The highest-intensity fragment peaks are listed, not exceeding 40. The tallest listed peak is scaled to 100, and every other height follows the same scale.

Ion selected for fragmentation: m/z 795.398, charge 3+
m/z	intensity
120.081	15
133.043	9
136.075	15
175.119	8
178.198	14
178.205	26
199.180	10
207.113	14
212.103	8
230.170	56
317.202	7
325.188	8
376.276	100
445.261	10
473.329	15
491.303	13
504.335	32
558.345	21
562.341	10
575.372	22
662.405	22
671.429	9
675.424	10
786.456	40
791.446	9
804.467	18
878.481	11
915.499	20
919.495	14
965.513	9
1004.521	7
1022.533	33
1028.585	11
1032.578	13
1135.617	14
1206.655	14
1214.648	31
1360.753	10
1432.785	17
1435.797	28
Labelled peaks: {"376.276": "y1 +K(tmt)", "504.335": "y2 +Q", "575.372": "y3 +A", "662.405": "y4 +S", "791.446": "y5 +E", "878.481": "y6 +S", "965.513": "y7 +S", "1022.533": "y8 +G", "1135.617": "y9 +I", "1206.655": "y10 +A", "558.345": "y3-NH3", "1004.521": "y8-H2O", "207.113": "a2", "212.103": "internal-PN", "325.188": "internal-PNL", "120.081": "F immonium", "133.043": "C(cam) immonium", "230.170": "cleaved tag"}
Suggested sequence: SFC(cam)SMAGPNLIAIGSSESAQK(tmt)
Confidence: 99%
Close rivals: nothing close
Calculated mass: 2383.1715 Da | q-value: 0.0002 | From protein: N(G),N(G)-dimethylarginine dimethylaminohydrolase 1 (Ddah1, Q9CWS0) | Residues: 176-196

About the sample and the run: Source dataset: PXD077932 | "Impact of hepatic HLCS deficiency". This sample is of Mus musculus origin. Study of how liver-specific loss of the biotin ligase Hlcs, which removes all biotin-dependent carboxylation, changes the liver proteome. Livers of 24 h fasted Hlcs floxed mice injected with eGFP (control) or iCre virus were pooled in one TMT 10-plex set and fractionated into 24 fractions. The sample: run type: fraction series; material: liver; genotype: Hlcs floxed; time: 24 h fasted; tmt mix: eGFP-injected control and iCre-injected Hlcs liver knockout; fraction: 2. The digestion used trypsin. These are HCD spectra acquired on Orbitrap Fusion Lumos.